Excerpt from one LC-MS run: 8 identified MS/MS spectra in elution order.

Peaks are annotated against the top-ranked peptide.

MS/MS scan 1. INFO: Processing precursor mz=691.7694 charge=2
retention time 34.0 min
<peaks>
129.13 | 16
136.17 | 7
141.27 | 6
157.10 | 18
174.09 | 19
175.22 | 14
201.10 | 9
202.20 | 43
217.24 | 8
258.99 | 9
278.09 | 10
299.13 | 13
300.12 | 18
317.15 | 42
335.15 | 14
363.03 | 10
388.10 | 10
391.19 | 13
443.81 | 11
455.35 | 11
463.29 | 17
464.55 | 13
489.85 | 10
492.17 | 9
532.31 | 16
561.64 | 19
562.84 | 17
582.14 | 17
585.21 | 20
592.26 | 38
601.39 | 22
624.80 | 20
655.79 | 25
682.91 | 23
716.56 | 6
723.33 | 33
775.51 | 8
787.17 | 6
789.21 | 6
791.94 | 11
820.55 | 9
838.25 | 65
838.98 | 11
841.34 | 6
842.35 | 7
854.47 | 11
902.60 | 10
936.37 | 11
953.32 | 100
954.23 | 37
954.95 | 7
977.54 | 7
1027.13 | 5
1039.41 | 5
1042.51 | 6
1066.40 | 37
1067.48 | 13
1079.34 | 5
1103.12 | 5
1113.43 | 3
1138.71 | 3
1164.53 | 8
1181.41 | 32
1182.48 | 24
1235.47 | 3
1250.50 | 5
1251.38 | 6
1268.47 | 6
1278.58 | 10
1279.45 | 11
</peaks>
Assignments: y7 953.32, y6 838.25, b2 202.20, b3 317.15, y4 592.26, y7+i 954.23, y8 1066.40, y5 723.33, y9 1181.41, y9+i 1182.48, prec-18^2 682.91, a2 174.09, b3-17 300.12, y1-18 157.10, y3 463.29, y2 335.15, y8+i 1067.48, b3-18 299.13, y7-17 936.37, y9-17 1164.53, y10-17 1251.38, y10 1268.47, y10-18 1250.50
Suggested sequence: NSDLDDMEQC[Carbamidomethyl]R
Estimated probability: 99%
PTMs: carbamidomethylation on C10; Matched intensity: 56%; Neutral mass: 1381.524 Da

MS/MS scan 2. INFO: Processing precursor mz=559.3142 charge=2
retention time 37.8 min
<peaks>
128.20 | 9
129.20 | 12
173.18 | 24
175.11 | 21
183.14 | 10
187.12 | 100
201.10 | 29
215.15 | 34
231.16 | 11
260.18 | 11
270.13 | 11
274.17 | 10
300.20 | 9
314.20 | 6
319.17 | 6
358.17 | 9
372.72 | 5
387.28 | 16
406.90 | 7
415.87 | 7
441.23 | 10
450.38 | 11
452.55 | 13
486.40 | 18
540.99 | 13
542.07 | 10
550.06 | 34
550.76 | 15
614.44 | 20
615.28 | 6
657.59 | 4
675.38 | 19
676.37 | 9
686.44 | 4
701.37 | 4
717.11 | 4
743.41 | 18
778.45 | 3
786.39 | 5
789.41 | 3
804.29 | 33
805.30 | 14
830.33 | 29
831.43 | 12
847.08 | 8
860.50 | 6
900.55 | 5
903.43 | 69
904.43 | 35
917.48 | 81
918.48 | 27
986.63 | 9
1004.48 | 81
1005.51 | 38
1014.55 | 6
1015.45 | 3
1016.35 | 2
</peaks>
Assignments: y9 1004.48, y8 917.48, y9+i 1005.51, prec-18^2 550.06, b2 201.10, y7 830.33, y8+i 918.48, a2 173.18, y1 175.11, y5 614.44, y6 743.41, y4 486.40, y3 387.28, y7+i 831.43, y8-18^2 450.38, a3 260.18, b3-18 270.13, y2 274.17, b2-18 183.14, b4-17 358.17, y7-18^2 406.90, y7^2 415.87, y8-17 900.55, y6^2 372.72
Suggested sequence: ISSSEQVIVR
Estimated probability: 99%
PTMs: none; Matched intensity: 52%; Neutral mass: 1116.614 Da

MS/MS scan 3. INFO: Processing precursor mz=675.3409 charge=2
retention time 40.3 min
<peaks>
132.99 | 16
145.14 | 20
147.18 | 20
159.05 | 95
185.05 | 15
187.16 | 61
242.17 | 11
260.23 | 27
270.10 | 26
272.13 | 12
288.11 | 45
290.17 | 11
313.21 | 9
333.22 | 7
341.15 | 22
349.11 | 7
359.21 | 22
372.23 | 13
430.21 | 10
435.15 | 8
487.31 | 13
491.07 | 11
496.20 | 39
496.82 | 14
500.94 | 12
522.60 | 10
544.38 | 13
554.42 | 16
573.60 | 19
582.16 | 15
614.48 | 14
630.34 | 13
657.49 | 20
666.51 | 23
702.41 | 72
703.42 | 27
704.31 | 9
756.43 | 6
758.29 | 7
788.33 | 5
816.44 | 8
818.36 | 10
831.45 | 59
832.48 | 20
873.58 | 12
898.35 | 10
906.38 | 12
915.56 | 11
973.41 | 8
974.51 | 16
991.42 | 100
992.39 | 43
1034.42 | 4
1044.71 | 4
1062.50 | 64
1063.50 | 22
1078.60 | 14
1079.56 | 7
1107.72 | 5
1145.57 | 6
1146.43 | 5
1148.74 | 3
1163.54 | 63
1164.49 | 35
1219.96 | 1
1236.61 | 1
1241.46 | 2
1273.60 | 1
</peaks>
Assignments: y9 or b10 991.42, a2 159.05, y7 702.41, y10 1062.50, y11 1163.54, b2 187.16, y8 831.45, b3 288.11, y9^2 496.20, y11+i 1164.49, y2 260.23, y7+i 703.42, b3-18 270.10, prec-18^2 666.51, b4-18 341.15, y10+i 1063.50, b4 or y3 359.21, y1 147.18, y8+i 832.48, y9-17 974.51, y5 544.38, b6-18 630.34, y2-18 242.17, y4 430.21, b10-18 973.41, y11-18 1145.57, b8-18 788.33, y11-18+i 1146.43
Suggested sequence: SVTAC[Carbamidomethyl]EGTNAVLK
Estimated probability: 99%
PTMs: carbamidomethylation on C5; Matched intensity: 68%; Neutral mass: 1348.667 Da

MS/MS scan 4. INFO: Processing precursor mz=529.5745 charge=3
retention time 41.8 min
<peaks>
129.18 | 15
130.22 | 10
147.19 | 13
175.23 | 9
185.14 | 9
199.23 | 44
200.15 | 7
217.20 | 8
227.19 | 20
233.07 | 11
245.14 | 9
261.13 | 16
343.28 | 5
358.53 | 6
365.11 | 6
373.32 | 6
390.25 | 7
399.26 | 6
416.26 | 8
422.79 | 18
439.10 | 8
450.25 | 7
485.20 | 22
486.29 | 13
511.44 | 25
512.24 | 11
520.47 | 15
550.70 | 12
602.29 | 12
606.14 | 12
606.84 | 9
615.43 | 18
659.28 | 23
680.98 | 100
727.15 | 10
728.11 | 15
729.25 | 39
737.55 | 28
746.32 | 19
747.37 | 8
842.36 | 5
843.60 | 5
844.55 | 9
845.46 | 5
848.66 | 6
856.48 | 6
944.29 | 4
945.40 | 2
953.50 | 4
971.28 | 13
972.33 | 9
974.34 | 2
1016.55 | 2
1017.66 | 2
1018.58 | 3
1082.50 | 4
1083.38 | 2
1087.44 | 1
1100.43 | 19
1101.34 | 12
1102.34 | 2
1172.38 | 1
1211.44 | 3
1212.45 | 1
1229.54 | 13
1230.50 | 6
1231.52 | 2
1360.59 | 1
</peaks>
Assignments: y10^2 680.98, a2 199.23, y11^2 737.55, b2 227.19, y8 1100.43, y9^2 615.43, y1 147.19, y9 1229.54, y7 971.28, y8+i 1101.34, y8^2 550.70, y7+i 972.33, y6 856.48, y9+i 1230.50, b7-18 842.36, y8-18 1082.50, y7-18 953.50, y9-18 1211.44, y8-18+i 1083.38, y9-18+i 1212.45, y10 1360.59
Suggested sequence: LLMEEDEEC[Carbamidomethyl]YKK
Estimated probability: 99%
PTMs: carbamidomethylation on C9; Matched intensity: 43%; Neutral mass: 1585.702 Da

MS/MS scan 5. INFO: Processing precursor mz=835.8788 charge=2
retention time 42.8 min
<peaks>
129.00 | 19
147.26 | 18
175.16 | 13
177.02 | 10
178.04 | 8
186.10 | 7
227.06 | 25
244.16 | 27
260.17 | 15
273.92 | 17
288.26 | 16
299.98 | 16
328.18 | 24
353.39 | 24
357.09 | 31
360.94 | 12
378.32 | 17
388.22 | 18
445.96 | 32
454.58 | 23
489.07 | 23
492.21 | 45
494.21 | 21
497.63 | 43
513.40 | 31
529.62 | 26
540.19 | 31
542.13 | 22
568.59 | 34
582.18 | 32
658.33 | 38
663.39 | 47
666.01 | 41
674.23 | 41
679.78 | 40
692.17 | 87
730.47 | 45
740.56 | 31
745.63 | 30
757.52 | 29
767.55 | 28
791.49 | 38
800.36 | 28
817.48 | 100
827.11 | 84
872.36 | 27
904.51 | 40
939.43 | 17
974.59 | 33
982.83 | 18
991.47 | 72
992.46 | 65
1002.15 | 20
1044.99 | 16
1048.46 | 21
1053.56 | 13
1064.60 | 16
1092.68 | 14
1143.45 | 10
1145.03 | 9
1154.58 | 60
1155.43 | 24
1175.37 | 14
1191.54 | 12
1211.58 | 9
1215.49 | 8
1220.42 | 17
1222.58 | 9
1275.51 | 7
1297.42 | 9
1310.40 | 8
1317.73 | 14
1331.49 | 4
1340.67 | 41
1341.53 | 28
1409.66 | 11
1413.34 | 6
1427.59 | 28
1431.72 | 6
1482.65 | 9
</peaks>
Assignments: y7 692.17, prec-18^2 827.11, y10 991.47, y11 1154.58, y5 492.21, y13 1340.67, y9 904.51, y8 791.49, y13+i 1341.53, y14 1427.59, b2 244.16, b2-17 227.06, y11+i 1155.43, y1-18 129.00, b4 388.22, y4 378.32, y14-18 1409.66, b12-18 1275.51, y2-18 186.10
Suggested sequence: QDSGEYSLVAENSSGK
Estimated probability: 99%
PTMs: none; Matched intensity: 32%; Neutral mass: 1669.743 Da

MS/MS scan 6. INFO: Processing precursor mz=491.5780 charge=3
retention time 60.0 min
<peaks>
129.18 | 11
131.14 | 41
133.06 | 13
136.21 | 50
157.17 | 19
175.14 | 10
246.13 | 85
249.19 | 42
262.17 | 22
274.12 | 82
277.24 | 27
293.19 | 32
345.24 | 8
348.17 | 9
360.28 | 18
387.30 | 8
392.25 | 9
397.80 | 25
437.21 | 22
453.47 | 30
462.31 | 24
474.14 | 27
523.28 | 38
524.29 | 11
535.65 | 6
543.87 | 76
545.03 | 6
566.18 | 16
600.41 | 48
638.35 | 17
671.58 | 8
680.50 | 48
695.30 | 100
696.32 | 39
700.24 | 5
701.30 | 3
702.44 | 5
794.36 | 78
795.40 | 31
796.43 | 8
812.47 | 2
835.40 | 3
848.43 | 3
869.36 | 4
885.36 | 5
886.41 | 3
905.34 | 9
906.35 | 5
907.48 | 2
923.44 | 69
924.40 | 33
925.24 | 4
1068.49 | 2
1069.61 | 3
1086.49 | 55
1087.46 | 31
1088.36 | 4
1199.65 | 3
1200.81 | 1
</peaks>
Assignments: y6 695.30, a2 246.13, b2 274.12, y7 794.36, y9^2 543.87, y8 923.44, y9 1086.49, imm. Y 136.21, y11^2 680.50, y10^2 600.41, y6+i 696.32, y4 523.28, y8+i 924.40, y9+i 1087.46, y7+i 795.40, y7^2 397.80, y8^2 462.31, y4^2 262.17, y1-18 157.17, y3 360.28, y5 638.35, y4+i 524.29, y1 175.14, y6^2 348.17, b3 387.30, b7 835.40, y10 1199.65, y9-18 1068.49, y10+i 1200.81
Suggested sequence: IC[Carbamidomethyl]LYEVGDYKGR
Estimated probability: 99%
PTMs: carbamidomethylation on C2; Matched intensity: 74%; Neutral mass: 1471.712 Da

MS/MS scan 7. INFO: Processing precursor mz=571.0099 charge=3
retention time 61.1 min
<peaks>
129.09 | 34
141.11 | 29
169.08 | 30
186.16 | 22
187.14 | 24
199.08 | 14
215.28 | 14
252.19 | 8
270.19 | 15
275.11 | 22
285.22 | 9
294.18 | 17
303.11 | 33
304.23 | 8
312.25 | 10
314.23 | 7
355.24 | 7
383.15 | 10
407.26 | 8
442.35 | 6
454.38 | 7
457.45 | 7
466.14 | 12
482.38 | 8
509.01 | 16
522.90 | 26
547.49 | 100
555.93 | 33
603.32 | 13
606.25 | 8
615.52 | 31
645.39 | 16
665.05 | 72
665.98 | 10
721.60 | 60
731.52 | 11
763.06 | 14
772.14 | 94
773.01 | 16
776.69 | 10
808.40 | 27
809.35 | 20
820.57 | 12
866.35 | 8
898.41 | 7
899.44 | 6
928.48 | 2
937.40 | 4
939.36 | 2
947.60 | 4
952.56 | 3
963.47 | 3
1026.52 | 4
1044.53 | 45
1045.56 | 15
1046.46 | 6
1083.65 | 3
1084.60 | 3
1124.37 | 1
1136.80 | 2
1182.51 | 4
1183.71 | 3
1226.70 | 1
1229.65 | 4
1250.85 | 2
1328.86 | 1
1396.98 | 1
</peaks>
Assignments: y15^3 547.49, y14^2 772.14, y12^2 665.05, y13^2 721.60, y9 1044.53, y1-18 129.09, y11^2 615.52, b2 169.08, a2 141.11, y9^2 522.90, y2 294.18, y9+i 1045.56, b3 270.19, y14-18^2 763.06, y5 or b12^2 603.32, y15^2 820.57, y6 731.52, b4 383.15, y11-18^2 606.25, y3 407.26, b5 482.38, b3-18 252.19, a4 355.24, a5 454.38, y9-18 1026.52, y8 947.60, y11 1229.65, b10-17 963.47, y12 1328.86
Suggested sequence: APTIVGKPTDKPVLFK
Estimated probability: 99%
PTMs: none; Matched intensity: 64%; Neutral mass: 1710.008 Da

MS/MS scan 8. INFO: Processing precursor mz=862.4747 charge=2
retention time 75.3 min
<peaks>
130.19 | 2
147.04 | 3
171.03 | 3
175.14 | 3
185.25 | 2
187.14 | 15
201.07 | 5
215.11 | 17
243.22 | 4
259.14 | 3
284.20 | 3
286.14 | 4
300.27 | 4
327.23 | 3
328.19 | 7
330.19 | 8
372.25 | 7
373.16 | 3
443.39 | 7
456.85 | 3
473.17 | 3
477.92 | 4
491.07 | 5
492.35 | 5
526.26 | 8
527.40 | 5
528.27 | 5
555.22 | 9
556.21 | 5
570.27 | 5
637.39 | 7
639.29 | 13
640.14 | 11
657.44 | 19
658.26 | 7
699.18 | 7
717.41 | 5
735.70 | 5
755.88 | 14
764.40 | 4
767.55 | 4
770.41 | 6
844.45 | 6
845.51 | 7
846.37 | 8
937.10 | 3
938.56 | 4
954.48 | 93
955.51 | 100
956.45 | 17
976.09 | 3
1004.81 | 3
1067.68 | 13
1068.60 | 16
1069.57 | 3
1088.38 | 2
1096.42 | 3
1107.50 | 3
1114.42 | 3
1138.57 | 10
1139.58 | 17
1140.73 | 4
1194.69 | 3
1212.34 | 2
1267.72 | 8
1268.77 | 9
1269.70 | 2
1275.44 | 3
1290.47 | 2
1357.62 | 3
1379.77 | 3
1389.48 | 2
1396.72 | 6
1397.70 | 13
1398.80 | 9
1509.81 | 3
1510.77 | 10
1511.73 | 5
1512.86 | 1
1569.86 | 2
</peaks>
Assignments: y9 954.48, b6 657.44, b2 215.11, a2 187.14, y14^2 755.88, y10 1067.68, b6-18 639.29, y11 1138.57, y12 1267.72, y6-18 637.39, b6+i 658.26, b3 328.19, y13 1396.72, b7 770.41, y9^2 477.92, a3 300.27, y14 1509.81, y1 175.14, y13-17 1379.77
Suggested sequence: TIIEEAIPMATGPKPR
Estimated probability: 99%
PTMs: none; Matched intensity: 38%; Neutral mass: 1722.935 Da

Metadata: The sample was taken from Danio rerio. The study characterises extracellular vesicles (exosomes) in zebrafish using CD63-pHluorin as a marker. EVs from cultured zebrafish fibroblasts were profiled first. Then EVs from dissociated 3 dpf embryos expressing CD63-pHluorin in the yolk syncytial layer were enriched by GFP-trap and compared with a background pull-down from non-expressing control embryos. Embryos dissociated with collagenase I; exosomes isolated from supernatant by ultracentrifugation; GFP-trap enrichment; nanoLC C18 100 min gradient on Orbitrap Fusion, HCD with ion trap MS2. Sample details: material: extracellular vesicles. The peptides result from digestion with trypsin. The fragmentation method was HCD, and the measurements were made on LTQ Orbitrap. MS2 resolution: low (0.5 m/z tolerance).